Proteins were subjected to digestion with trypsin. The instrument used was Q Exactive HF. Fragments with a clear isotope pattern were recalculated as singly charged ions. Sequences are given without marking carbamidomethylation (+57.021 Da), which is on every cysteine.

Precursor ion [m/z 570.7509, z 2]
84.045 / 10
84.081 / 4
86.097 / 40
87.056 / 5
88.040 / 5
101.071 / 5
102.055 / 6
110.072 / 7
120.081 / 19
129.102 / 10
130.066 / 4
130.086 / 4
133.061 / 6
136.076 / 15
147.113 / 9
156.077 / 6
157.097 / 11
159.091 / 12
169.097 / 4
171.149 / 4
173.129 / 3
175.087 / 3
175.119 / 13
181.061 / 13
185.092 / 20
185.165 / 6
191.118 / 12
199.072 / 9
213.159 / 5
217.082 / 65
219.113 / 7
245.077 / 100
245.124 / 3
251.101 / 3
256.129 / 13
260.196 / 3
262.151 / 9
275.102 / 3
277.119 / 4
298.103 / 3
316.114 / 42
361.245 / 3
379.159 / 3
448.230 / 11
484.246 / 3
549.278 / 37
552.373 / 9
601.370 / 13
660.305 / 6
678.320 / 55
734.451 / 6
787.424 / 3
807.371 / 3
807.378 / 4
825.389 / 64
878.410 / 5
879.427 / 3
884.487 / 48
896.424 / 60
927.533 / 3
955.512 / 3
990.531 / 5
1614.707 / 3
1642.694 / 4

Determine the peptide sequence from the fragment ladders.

For precursor m/z 570.7509 and charge 2+: neutral mass 1139.487 Da.

Reading from the C-terminal end, the y series starts at water plus a proton (19.018):
y1 175.119: +156.101 = R
y2 262.151: +87.032 = S
y3 448.230: +186.079 = W
y4 549.278: +101.048 = T
y5 678.320: +129.042 = E
y6 825.389: +147.069 = F
y7 896.424: +71.035 = A
Subtract the last y ion from the whole peptide (MH+): 244.07 = tentatively D + E, or M(+15.99) + P, order unknown

b ladder (N-terminus first), start = proton (1.007):
b2 245.077: +244.070 = tentatively D + E, or M(+15.99) + P, order unknown
b3 316.114: +71.037 = A

Combined: <244.070>AFETWSR. These steps give only the mass of each gap.

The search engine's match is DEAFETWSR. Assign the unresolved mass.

- DE: calculated 244.070, observed 244.070
Whole peptide: calculated 1139.488 Da, measured 1139.487.

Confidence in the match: 0.99
Peak assignments: 175.119 y1; 262.151 y2; 448.230 y3; 549.278 y4; 678.320 y5; 825.389 y6; 896.424 y7; 245.077 b2; 316.114 b3; 245.124 y2-NH3; 660.305 y5-H2O; 807.378 y6-H2O; 878.410 y7-H2O; 298.103 b3-H2O; 88.040 a1; 217.082 a2; 191.118 int(AF-CO); 219.113 int(AF); 277.119 int(FE); 84.045 E-H2O immonium; 102.055 E immonium; 120.081 F immonium; 159.091 W immonium